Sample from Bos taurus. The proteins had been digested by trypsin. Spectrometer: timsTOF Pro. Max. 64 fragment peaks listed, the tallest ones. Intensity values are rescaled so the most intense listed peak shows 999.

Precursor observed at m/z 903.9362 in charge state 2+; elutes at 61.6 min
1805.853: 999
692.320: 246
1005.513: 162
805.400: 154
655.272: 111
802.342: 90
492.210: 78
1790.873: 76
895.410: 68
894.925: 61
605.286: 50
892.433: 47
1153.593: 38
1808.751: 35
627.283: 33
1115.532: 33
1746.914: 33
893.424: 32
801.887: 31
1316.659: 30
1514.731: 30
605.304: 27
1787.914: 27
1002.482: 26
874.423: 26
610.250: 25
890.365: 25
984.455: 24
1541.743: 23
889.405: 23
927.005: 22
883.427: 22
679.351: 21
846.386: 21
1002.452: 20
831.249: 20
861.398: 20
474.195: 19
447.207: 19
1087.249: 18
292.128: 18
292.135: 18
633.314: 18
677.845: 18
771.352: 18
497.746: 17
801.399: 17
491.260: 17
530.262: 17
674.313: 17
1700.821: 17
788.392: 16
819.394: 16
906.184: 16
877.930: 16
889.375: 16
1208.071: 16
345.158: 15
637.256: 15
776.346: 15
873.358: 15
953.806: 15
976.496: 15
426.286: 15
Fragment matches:
605.286	y5
692.320	y6
805.400	y7
1005.513	y9
801.887	y14^2+
292.128	b3
492.210	b5
655.272	b6
802.342	b7
889.375	b8
1002.452	b9
1115.532	b10
674.313	y6-H2O
788.392	y7-NH3
345.158	b4-H2O
474.195	b5-H2O
637.256	b6-H2O
984.455	b9-H2O
894.925	precursor-H2O^2+
895.410	precursor-NH3^2+
Leading candidate: GFSAEYFSILSNENTK
Confidence in the match: 0.99
Also possible: none close
Modified residues: none; Calculated monoisotopic mass: 1805.8472 Da; Bonds covered: 9 of 15; Protein match: Scavenger receptor cysteine-rich domain-containing protein DMBT1 (DMBT1, A0AAA9RXP2); Residues: 1113-1128; Taxon: Bos taurus; Observed mass: 1805.858 Da; Residues whose order the peaks leave open: G1-F2, A4-E5, N12-K16